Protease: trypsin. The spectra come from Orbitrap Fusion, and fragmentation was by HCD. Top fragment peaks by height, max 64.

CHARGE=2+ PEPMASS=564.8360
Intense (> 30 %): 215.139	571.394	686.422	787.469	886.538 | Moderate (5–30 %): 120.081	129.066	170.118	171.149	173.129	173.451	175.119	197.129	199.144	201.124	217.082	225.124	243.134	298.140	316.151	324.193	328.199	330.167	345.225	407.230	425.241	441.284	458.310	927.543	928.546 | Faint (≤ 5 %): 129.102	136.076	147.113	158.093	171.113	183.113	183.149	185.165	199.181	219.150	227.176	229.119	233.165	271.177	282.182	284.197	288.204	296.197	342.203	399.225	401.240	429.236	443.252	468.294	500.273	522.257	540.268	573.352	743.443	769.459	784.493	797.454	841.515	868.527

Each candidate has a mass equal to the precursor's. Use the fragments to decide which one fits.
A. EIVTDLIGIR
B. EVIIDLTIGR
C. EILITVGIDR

Which one? A, EIVTDLIGIR. Matching the b and y ions to the spectrum gives 11 for A, 5 for B and 3 for C.

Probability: 99%
Fragment assignments:
y1-NH3+	158.09
int IG	171.11
int VT-CO	173.13
y1+	175.12
int VT-H2O	183.11
int LI-CO	199.18
int VT	201.12
a2+	215.14
int TD	217.08
b2-H2O+	225.12
int LI	227.18
int DL	229.12
b2+	243.13
y2-NH3+	271.18
int LIG	284.20
y2+	288.20
int VTD-H2O	298.14
int VTD	316.15
b3-H2O+	324.19
y3-NH3+	328.20
int TDL	330.17
b3+	342.20
y3+	345.23
int DLIG	399.23
b4-H2O+	425.24
int IVTD	429.24
y4-NH3+	441.28
b4+	443.25
y4+	458.31
b5-H2O+	540.27
y5+	571.39
y6+	686.42
y7-H2O+	769.46
y7+	787.47
y8-H2O+	868.53
y8+	886.54